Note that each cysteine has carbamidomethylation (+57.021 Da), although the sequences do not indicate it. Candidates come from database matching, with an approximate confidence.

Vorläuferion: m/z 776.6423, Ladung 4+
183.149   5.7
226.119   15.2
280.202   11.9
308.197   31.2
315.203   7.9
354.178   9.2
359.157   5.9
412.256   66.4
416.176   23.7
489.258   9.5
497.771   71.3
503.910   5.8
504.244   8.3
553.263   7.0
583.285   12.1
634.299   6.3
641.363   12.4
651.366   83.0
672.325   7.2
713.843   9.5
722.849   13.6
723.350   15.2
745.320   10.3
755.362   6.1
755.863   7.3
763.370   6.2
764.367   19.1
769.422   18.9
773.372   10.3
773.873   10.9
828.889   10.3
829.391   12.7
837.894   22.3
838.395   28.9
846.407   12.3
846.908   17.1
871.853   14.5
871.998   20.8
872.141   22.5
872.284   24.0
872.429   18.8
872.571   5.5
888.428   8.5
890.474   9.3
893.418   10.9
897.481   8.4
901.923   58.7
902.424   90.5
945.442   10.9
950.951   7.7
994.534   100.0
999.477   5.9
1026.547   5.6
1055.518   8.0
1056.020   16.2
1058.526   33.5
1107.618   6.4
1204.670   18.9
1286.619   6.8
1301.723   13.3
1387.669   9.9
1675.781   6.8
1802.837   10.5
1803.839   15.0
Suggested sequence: FMHPRFELPMGTTEQPPLPQQTQPPAK
How sure: 0.99
Modifications: none; Elemental formula: C140H215N37O39S2; Theoretical neutral mass: 3102.5419 Da; Mass error: -0.6 ppm; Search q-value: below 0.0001; Protein: Cleavage and polyadenylation specificity factor subunit 4 (CPSF4, O95639); Order not fixed by the main ion series: F1-H3, P4-E7, P9-M10, T22-Q23, P25-K27
Peak annotations:
- 226.119: internal QP
- 308.197: internal PPL
- 315.203: y3
- 354.178: internal PQQ
- 359.157: internal TEQ
- 412.256: y4
- 416.176: b3
- 489.258: y9-NH3²⁺
- 497.771: y9²⁺
- 583.285: internal PQQTQ
- 641.363: y6
- 651.366: y12²⁺
- 672.325: b11²⁺
- 713.843: b12-H2O²⁺
- 722.849: b12²⁺
- 723.350: b12²⁺ isotope
- 764.367: b13-H2O²⁺
- 769.422: y7
- 773.372: b13²⁺
- 773.873: b13²⁺ isotope
- 828.889: b14-H2O²⁺
- 829.391: b14-H2O²⁺ isotope
- 837.894: b14²⁺
- 838.395: b14²⁺ isotope
- 893.418: b15-NH3²⁺
- 897.481: y8
- 901.923: b15²⁺
- 902.424: b15²⁺ isotope
- 945.442: b7
- 994.534: y9
- 1055.518: b18²⁺
- 1056.020: b18²⁺ isotope
- 1058.526: b8
- 1107.618: y10
- 1204.670: y11
- 1286.619: b10
- 1301.723: y12
- 1802.837: b15
- 1803.839: b15 isotope

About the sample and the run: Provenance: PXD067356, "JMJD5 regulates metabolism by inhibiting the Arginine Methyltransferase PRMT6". The study covers Homo sapiens and Mus musculus. Conditions of this sample: genotype: JMJD5 catalytically dead mutant. Proteins were digested with trypsin. Fragmentation by HCD; spectra measured on Orbitrap Fusion Lumos.